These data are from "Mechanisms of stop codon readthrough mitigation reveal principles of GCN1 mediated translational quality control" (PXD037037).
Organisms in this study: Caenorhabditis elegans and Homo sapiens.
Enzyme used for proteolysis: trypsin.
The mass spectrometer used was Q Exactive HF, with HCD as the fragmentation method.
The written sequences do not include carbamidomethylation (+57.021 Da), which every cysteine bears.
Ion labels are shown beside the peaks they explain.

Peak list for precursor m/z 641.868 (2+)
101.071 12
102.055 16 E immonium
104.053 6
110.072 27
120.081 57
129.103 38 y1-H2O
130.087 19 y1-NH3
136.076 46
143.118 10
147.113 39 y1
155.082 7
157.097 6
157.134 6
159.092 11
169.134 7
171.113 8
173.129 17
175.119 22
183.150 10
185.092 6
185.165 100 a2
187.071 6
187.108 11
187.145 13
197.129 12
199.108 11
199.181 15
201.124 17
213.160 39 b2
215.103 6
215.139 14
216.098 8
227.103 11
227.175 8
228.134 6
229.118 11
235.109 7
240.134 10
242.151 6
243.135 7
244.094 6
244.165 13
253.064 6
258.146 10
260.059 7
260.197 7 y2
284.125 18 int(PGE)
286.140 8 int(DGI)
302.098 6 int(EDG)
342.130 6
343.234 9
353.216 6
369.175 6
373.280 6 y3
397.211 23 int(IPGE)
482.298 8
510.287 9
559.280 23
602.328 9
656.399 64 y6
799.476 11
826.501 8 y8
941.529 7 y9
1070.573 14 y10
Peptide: IVEDGIPGELLK
Conf.: 99%
Modified residues: none
Formula: C58H99N13O19
Share of listed intensity explained: 42%
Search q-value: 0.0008
Protein: ABC transmembrane type-1 domain-containing protein (mrp-3, Q19048)
Position in protein: 1477-1488
Measured neutral mass: 1281.721 Da